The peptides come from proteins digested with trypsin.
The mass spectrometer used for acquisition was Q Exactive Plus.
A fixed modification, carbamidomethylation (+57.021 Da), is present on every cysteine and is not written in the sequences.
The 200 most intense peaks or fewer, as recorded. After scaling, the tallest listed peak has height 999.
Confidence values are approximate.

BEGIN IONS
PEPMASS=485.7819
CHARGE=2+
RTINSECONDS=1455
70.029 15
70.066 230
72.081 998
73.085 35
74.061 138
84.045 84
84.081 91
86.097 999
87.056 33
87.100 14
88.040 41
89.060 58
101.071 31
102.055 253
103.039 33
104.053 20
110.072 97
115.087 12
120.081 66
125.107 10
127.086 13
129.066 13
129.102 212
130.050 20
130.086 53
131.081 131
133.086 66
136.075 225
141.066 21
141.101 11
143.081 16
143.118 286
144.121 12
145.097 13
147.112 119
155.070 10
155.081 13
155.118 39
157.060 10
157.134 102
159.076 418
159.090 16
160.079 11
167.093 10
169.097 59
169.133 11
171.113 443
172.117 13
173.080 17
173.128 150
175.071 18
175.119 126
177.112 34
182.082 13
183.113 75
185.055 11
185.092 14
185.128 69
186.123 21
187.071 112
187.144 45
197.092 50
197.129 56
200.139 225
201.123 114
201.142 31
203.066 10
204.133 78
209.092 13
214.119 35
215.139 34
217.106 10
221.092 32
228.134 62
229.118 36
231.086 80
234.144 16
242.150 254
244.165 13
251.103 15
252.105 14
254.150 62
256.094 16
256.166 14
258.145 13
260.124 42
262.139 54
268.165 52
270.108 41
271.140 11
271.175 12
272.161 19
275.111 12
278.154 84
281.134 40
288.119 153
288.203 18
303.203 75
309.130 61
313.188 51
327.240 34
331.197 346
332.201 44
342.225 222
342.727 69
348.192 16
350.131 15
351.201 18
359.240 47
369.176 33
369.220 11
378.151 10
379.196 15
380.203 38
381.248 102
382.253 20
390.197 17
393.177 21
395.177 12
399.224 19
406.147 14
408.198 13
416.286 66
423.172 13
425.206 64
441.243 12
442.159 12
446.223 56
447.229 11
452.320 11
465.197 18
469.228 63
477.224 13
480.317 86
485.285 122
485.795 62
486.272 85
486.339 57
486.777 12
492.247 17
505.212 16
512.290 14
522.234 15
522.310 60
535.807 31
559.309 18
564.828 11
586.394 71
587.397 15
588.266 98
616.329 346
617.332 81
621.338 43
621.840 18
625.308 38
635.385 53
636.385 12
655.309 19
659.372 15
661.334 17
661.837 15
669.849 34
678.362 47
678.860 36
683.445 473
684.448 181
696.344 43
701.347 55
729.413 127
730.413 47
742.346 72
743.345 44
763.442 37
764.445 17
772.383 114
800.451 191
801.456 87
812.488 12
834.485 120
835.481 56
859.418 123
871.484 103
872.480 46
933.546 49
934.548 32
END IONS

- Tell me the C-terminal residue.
  Residue: lysine (K).

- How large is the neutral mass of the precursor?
  In daltons, 969.549, from (m/z − 1.00728) × 2.

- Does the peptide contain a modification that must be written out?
  Negative.

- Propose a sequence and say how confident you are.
  VAALGLDPSK (prob. 98%)

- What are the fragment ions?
  70.066: imm(P)
72.081: imm(V)
73.085: imm(V)+i
84.081: imm(K-NH3)
86.097: imm(L/I)
87.100: imm(L/I)+i
88.040: imm(D)
115.087: int. AA-CO
129.102: y1-H2O
130.086: y1-NH3
143.081: int. AA
143.118: a2
144.121: a2+i
147.112: y1
157.134: int. AL-CO
171.113: b2
172.117: b2+i
185.092: int. PS
185.128: int. AL
201.123: int. LD-CO
229.118: int. LD
234.144: y2
242.150: b3
256.166: int. AAL
313.188: y3-H2O
331.197: y3
332.201: y3+i
399.224: int. LGLD
446.223: y4
447.229: y4+i
559.309: y5
616.329: y6
617.332: y6+i
729.413: y7
730.413: y7+i
800.451: y8
801.456: y8+i
871.484: y9
872.480: y9+i
Apparently also in the isolation window: VNGGGHVAQIYAIR [z=3] - y1 175.119, b2 214.119, b3 271.140, y2 288.203, y3 359.240, y5 635.385, y6 763.442, y7 834.485, y8 933.546